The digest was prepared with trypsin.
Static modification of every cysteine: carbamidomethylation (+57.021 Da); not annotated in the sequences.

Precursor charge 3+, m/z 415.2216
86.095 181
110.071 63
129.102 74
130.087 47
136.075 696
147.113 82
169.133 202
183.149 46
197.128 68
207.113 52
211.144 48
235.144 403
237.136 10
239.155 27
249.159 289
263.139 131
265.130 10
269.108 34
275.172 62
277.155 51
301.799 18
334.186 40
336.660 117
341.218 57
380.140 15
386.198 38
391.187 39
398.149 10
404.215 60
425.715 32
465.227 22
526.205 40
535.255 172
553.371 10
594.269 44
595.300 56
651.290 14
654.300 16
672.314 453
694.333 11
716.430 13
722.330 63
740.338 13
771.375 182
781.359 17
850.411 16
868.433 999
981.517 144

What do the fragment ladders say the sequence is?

The precursor ion (m/z 415.2216, charge 3+) has a neutral mass of 1242.643 Da.

The y series is read from the C-terminus and starts from water plus a proton (19.018):
y1 147.113: +128.095 = K
y ion 275.172: +128.059 = a gap that may be Q, or A + G (this step gives no order)
y ion 404.215: +129.043 = E
y ion 535.255: +131.040 = M
y ion 672.314: +137.059 = H
y ion 771.375: +99.061 = V
y ion 868.433: +97.058 = P
y ion 981.517: +113.084 = L/I
MH+ - last y ion: 262.13 = a gap that may be V + Y (this step gives no order)

Reading, N- to C-terminus: [262.13]LPVHME[128.059]K (unresolved stretches are given as masses). L is written for L/I.

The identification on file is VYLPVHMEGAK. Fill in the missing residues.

- VY: calculated 262.132, observed 262.13
- GA: calculated 128.059, observed 128.059
The peptide's calculated mass is 1242.643 Da.

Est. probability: 99%
Fragment matches: imm. L/I 86.095; imm. H 110.071; y1-H2O 129.102; y1-NH3 130.087; imm. Y 136.075; y1 147.113; int(PV-CO) 169.133; int(LP-CO) 183.149; int(PV) 197.128; int(LP) 211.144; a2 235.144; int(VH) 237.136; int(YL-CO) 249.159; b2 263.139; int(HM) 269.108; y3 275.172; int(YL) 277.155; int(PVH) 334.186; y6^2+ 336.660; int(HME-H2O) 380.140; y7^2+ 386.198; int(HME) 398.149; y4 404.215; y8-H2O^2+ 425.715; int(PVHM) 465.227; y5 535.255; int(PVHME) 594.269; int(PVHMEG) 651.290; y6-H2O 654.300; y6 672.314; y7 771.375; y8 868.433; y9 981.517